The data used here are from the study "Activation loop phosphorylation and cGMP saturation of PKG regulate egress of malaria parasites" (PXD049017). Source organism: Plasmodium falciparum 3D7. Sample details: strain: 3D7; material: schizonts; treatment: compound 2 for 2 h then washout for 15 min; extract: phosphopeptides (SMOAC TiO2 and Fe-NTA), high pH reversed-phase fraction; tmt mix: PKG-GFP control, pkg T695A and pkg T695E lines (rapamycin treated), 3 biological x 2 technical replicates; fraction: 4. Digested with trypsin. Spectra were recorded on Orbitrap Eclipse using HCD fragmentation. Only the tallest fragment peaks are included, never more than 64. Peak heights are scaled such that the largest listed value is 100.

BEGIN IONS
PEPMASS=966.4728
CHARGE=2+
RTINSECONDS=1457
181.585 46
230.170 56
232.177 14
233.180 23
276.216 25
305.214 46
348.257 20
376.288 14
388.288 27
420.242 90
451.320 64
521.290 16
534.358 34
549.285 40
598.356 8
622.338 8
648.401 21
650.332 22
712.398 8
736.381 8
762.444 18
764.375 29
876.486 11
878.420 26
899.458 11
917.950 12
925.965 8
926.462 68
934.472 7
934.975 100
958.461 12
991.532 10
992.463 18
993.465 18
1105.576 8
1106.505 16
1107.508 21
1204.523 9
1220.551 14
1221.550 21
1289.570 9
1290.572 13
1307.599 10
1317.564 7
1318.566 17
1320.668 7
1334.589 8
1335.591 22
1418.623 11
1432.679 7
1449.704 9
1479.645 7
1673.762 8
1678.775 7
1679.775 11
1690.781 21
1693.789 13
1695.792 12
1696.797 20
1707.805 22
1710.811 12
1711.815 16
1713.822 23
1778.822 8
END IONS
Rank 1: (+304.21)-DETNNNNNNM(+15.99)K(+304.21)
Conf.: 99%
Precursor error: +0.5 ppm
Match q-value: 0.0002
Taxon: Plasmodium falciparum
Order not fixed by the main ion series: none
Annotated peaks: 451.320 y1+ | 598.356 y2+ | 712.398 y3+ | 420.242 b1+ | 549.285 b2+ | 650.332 b3+ | 764.375 b4+ | 878.420 b5+ | 992.463 b6+ | 1106.505 b7+ | 1220.551 b8+ | 1334.589 b9+ | 534.358 y2-CH4SO+ | 648.401 y3-CH4SO+ | 762.444 y4-CH4SO+ | 876.486 y5-CH4SO+ | 1317.564 b9-NH3+ | 521.290 a2+ | 622.338 a3+ | 736.381 a4+ | 934.472 parent-CH4SO++ | 305.214 whole tag | 993.465 b6+ M+1 | 1107.508 b7+ M+1 | 1221.550 b8+ M+1